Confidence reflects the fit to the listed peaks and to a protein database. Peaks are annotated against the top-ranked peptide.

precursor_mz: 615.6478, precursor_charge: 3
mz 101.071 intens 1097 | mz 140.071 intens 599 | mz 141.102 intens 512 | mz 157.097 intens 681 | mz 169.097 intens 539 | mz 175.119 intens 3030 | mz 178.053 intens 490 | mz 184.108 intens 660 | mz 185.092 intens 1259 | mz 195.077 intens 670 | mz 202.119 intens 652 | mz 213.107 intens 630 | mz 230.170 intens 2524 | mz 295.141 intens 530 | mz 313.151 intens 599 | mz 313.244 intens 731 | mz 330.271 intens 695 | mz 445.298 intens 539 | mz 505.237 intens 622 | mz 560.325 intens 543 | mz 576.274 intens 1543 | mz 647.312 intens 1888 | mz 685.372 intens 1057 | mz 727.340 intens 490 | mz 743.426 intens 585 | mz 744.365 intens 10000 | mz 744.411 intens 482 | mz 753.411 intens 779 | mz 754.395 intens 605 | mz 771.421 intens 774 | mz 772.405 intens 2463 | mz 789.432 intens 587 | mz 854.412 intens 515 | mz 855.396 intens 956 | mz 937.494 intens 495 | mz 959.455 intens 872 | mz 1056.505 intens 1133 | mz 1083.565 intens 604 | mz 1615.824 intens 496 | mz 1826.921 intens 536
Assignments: 175.119 (y1 +R), 505.237 (y4 +NTD), 576.274 (y5 +A), 647.312 (y6 +A), 744.365 (y7 +P), 959.455 (y9 +SQ), 1056.505 (y10 +P), 1615.824 (y13 +DK(+229.16)S), 789.432 (b5), 727.340 (y7-NH3), 854.412 (y8-H2O), 855.396 (y8-NH3), 685.372 (b4-NH3), 771.421 (b5-H2O), 772.405 (b5-NH3), 1083.565 (b8-H2O), 101.071 (a1), 202.119 (a2), 141.102 (internal PA-CO), 157.097 (internal SP-CO), 169.097 (internal PA), 185.092 (internal SP), 295.141 (internal PSQ-H2O), 313.151 (internal PSQ), 445.298 (internal K(+229.16)S), 560.325 (internal DK(+229.16)S), 230.170 (tag ion)
First choice: QTDK(+229.16)SPSQPAANTDR (prob. 99%)
Molecular formula: C72[13C]4H126N23[15N]O29; Theoretical neutral mass: 1843.9227 Da; Backbone bonds with an ion: 8 of 14; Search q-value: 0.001; Species: Homo sapiens; Measured neutral mass: 1843.922 Da; Order not shown by the fragments: Q1-T2, D3-S5, S7-Q8, N12-D14

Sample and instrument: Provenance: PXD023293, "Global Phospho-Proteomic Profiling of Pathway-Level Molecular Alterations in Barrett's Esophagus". The sample was prepared from Homo sapiens. The sample: material: esophageal biopsy; multiplexed: Barrett's esophagus, paired adjacent normal and non-Barrett's control biopsies. Enzyme: trypsin. The instrument used was Q Exactive HF-X. Fragment peaks have been charge-reduced to 1+ wherever their charge could be determined.